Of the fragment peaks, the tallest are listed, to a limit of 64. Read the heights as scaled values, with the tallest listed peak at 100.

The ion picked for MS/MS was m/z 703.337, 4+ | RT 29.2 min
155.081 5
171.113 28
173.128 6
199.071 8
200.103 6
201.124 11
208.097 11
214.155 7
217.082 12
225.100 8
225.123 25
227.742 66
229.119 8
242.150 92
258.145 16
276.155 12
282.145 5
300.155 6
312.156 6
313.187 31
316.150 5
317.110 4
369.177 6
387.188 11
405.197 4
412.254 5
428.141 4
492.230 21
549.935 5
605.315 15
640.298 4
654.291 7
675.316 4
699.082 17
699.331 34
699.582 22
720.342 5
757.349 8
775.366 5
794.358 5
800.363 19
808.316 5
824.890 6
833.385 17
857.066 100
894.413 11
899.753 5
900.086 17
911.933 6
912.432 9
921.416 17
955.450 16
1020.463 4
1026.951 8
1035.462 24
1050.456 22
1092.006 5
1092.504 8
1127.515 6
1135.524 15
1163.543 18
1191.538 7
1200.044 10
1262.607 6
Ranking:
- LQAVESLC(+57.02)SAQHSHVIESNDLSEEK, probability 99%
Elemental formula: C116H188N34O45S; Calculated monoisotopic mass: 2809.3189 Da; Bonds covered: 18 of 24; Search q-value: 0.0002; Stretches of unproven order: A10-H14, S18-N19, E24-K25
Fragment ions:
155.081 5 ?
171.113 28 AV internal
173.128 6 SL-CO internal
199.071 8 ES-H2O internal
200.103 6 QA internal
201.124 11 SL internal
208.097 11 ?
214.155 7 a2
217.082 12 ES internal
225.100 8 HS internal
225.123 25 b2-NH3
227.742 66 ?
229.119 8 VE internal
242.150 92 b2
258.145 16 y2-H2O
276.155 12 y2
282.145 5 AVE-H2O internal
300.155 6 AVE internal
312.156 6 ?
313.187 31 b3
316.150 5 VES internal
317.110 4 SND internal
369.177 6 ?
387.188 11 y3-H2O
405.197 4 y3
412.254 5 b4
428.141 4 ?
492.230 21 y4
549.935 5 b15^3
605.315 15 y5
640.298 4 ?
654.291 7 ?
675.316 4 ?
699.082 17 prec-NH3^4
699.331 34 prec-NH3^4 13C
699.582 22 prec-NH3^4 13C2
720.342 5 y6
757.349 8 y20^3
775.366 5 ?
794.358 5 ?
800.363 19 y21^3
808.316 5 ?
824.890 6 ?
833.385 17 y22^3
857.066 100 y23^3
894.413 11 ?
899.753 5 y24^3
900.086 17 ?
911.933 6 y16^2
912.432 9 y16^2 13C
921.416 17 y8
955.450 16 y17^2
1020.463 4 ?
1026.951 8 y18-NH3^2
1035.462 24 y18^2
1050.456 22 y9
1092.006 5 y19^2
1092.504 8 y19^2 13C
1127.515 6 ?
1135.524 15 y20^2
1163.543 18 y10
1191.538 7 y21-NH3^2
1200.044 10 y21^2
1262.607 6 y11

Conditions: Proteins were proteolysed with trypsin. Precursor fragmentation: HCD.